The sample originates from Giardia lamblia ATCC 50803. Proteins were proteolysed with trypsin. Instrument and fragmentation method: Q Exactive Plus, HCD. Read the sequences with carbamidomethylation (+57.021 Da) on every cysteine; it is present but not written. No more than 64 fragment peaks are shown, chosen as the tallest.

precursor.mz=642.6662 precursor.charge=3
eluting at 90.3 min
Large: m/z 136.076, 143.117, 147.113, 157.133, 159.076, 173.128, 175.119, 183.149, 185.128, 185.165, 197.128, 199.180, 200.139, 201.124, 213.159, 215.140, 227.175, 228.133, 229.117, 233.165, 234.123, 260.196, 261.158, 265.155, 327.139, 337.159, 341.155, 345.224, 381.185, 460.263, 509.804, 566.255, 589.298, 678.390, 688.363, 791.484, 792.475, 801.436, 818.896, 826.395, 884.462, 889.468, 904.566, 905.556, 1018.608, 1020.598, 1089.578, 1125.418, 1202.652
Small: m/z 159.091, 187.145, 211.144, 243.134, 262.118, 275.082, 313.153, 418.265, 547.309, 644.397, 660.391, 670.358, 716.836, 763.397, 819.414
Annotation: 147.113 = y1 +K, 260.196 = y2 +L, 418.265 = y4 +SA, 547.309 = y5 +E, 660.391 = y6 +L, 889.468 = y8 +ND, 1089.578 = y10 +TV, 1202.652 = y11 +I, 670.358 = y12^2+ +H, 763.397 = y14^2+ +DA, 884.462 = y16^2+ +LE, 159.076 = b2 +SA, 201.124 = y4-17^2+, 265.155 = y5-18^2+
ID: SALEDAHITVNDLESALK
Reliability: 0.99
Close rivals: none
Mods: none; Error: +1.3 ppm; Bond coverage: 11 of 17; From protein: Uncharacterized protein (GL50803_0016811, A8BDY5); Organism: Giardia intestinalis; Stretches of unproven order: S1-A2, L3-E4, D5-A6, T9-V10, N11-D12, S15-A16